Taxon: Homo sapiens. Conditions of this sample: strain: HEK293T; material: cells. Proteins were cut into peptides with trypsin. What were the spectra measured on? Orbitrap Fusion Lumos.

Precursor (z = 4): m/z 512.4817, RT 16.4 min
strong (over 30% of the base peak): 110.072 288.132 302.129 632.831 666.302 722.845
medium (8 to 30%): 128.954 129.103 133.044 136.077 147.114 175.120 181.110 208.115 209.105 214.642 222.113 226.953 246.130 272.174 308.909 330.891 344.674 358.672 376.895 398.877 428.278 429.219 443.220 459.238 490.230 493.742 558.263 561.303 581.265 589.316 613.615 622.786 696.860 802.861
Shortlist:
- HAPHC[Carbamidomethyl]LSEEEGEQDRPR [0.99]
Modifications: carbamidomethylation on C5
Formula: C82H127N29O31S
Error: +0.2 ppm
Share of listed intensity explained: 63%
Bond coverage: 12 of 16
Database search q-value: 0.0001
Protein: DnaJ homolog subfamily B member 6 (DNAJB6, O75190)
Taxon: Homo sapiens
Measured neutral mass: 2045.898 Da
Ions assigned: immonium H at 110.072, immonium C(cam) at 133.044, y1+ at 175.120, a2+ at 181.110, b2+ at 209.105, y3++ at 214.642, b4++ at 222.113, y2+ at 272.174, b5++ at 302.129, b6++ at 358.672, y3+ at 428.278, y7++ at 429.219, b4+ at 443.220, y8++ at 493.742, y9++ at 558.263, y14+++ at 581.265, y15+++ at 613.615, y10++ at 622.786, y11++ at 666.302, y12++ at 722.845, y13++ at 802.861